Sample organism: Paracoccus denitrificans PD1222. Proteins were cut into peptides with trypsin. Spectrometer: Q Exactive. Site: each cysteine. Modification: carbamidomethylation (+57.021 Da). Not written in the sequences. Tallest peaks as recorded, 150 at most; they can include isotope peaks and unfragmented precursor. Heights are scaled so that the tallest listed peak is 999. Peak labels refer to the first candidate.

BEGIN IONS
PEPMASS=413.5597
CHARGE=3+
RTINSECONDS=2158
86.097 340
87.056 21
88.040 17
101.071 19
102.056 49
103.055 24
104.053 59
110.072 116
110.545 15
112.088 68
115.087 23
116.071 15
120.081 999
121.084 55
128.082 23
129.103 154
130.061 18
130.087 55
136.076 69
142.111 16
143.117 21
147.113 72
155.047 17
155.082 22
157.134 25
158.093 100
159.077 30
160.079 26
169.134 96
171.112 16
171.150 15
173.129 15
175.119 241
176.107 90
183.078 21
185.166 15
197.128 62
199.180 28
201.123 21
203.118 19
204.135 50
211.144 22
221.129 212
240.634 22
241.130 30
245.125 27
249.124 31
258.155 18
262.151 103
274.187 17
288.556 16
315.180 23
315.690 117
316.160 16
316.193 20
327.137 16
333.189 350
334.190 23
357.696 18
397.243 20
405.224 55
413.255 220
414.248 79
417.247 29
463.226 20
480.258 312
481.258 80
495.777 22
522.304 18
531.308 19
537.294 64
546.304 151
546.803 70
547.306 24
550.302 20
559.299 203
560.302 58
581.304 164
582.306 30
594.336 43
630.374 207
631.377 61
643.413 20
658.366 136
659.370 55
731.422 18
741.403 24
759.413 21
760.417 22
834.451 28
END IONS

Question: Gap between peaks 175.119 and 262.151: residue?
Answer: The difference is 87.032, which corresponds to serine (S), residue mass 87.032.

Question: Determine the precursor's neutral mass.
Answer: A neutral mass of 1237.657 Da follows from (m/z − 1.00728) × 3.

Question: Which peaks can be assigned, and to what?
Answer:
| m/z | ion |
|---|---|
| 175.119 | y1 |
| 262.151 | y2 |
| 333.189 | y3 |
| 480.258 | y4 |
| 240.634 | y4 2+ |
| 581.304 | y5 |
| 834.451 | y8 |
| 495.777 | y9 2+ |
| 546.304 | y10 2+ |
| 249.124 | b2 |
| 405.224 | b3 |
| 203.118 | b3 2+ |
| 559.299 | b5 |
| 658.366 | b6 |
| 759.413 | b7 |
| 158.093 | y1-NH3 |
| 245.125 | y2-NH3 |
| 315.180 | y3-H2O |
| 316.160 | y3-NH3 |
| 463.226 | y4-NH3 |
| 537.294 | y10-H2O 2+ |
| 741.403 | b7-H2O |
| 221.129 | a2 |
| 531.308 | a5 |
| 630.374 | a6 |
| 731.422 | a7 |
| 155.082 | internal-PG |
| 159.077 | internal-AS |
| 173.129 | internal-VT-CO |
| 201.123 | internal-VT |
| 258.155 | internal-TR |
| 112.088 | R-NH3 immonium |
| 120.081 | F immonium |
| 121.084 | F immonium 13C |
| 334.190 | y3 13C |
| 481.258 | y4 13C |
| 546.803 | y10 2+ 13C |
| 547.306 | y10 2+ 13C2 |
| 560.302 | b5 13C |
| 582.306 | y5 13C |
| 631.377 | a6 13C |
| 659.370 | b6 13C |

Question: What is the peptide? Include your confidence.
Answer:
#1 FTRPGVTFASR	high

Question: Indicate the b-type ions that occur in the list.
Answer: b2, b3, b5, b6 and b7.